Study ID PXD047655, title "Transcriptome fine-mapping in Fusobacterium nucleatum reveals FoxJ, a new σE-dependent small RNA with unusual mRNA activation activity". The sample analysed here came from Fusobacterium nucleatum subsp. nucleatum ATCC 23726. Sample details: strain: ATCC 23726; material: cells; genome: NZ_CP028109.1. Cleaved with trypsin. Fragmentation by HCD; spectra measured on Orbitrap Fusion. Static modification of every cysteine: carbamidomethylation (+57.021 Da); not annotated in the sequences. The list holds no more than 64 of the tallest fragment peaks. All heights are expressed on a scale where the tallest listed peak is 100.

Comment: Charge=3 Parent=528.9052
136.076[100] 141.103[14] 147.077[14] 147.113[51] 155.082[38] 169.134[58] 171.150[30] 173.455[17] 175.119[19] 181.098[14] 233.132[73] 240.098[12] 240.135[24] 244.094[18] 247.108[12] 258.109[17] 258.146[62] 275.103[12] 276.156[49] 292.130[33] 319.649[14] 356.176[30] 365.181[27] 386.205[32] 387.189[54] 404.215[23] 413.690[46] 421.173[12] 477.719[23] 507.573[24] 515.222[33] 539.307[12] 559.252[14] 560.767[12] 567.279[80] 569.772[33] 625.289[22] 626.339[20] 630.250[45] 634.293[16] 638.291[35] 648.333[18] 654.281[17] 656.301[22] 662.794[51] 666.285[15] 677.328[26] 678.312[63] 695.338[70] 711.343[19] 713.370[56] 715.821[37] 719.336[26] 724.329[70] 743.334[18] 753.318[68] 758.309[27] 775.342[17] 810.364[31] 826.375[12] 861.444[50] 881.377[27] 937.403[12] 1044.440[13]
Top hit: M(ox)LNREDN(deam)QYQEK - 99%
Mods: oxidation on M1 and deamidation on N7
Chemical formula: C64H101N19O26S
Error: +3.3 ppm
From protein: Small ribosomal subunit protein uS5 (rpsE, Q8RIH3)
Location: 1-12
Species: Fusobacterium nucleatum
Precursor neutral mass: 1583.694 Da
Residues the ladder does not order: N3-D6
Fragment assignments: [(136.076, "imm. Y"), (147.113, "y1"), (233.132, "a2"), (240.098, "int(QE-H2O)"), (244.094, "int(N(deam)Q)"), (258.109, "int(QE)"), (258.146, "y2-H2O"), (276.156, "y2"), (292.130, "int(QY)"), (386.205, "y3-H2O"), (387.189, "y3-NH3"), (404.215, "y3"), (421.173, "int(YQE)"), (507.573, "parent-CH4SO^3+"), (515.222, "int(NRED)"), (567.279, "y4"), (654.281, "y10-NH3^2+"), (662.794, "y10^2+"), (677.328, "y5-H2O"), (678.312, "y5-NH3"), (695.338, "y5"), (711.343, "b6-CH4SO"), (719.336, "y11^2+"), (758.309, "b6-NH3"), (775.342, "b6"), (810.364, "y6"), (826.375, "b7-CH4SO")]